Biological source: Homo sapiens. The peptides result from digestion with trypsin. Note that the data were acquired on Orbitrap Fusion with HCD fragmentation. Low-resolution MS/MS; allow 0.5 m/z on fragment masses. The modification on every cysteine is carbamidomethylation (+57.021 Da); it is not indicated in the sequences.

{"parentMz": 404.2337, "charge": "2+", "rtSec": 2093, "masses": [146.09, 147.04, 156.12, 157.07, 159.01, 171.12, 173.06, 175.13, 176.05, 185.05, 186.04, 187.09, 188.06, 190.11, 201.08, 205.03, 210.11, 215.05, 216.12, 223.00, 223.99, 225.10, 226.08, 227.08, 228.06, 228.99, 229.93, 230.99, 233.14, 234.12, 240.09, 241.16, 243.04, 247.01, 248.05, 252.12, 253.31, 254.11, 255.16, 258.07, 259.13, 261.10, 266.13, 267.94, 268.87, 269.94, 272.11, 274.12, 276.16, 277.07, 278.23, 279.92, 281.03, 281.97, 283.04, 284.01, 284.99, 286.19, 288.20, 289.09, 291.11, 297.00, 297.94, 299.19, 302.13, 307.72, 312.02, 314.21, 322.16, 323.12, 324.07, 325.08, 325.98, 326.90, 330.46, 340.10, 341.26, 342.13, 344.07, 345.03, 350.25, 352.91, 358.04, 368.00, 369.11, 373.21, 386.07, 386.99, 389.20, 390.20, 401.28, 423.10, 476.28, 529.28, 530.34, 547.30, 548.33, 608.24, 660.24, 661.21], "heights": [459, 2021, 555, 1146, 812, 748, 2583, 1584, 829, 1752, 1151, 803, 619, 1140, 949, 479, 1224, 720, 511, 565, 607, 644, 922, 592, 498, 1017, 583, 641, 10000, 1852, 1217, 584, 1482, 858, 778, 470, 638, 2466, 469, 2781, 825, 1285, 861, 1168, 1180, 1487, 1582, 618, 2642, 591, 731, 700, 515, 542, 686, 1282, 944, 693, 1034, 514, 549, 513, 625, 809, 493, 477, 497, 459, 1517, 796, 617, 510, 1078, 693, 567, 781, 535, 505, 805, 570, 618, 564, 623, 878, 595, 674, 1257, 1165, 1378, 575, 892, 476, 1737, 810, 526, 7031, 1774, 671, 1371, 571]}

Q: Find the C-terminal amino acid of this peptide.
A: Lysine, K.

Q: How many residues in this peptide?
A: It contains 7 residues.

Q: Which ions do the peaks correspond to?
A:
y1: 147.04
y2: 276.16
y3: 389.20
y4: 476.28
y5: 547.30
b2: 261.10
y2-H2O: 258.07
y5-H2O: 529.28
b2-H2O: 243.04
b3-H2O: 314.21
a2: 233.14
y5 iso1: 548.33

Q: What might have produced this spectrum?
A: FIASIEK
Confidence: near certain
Runners-up: none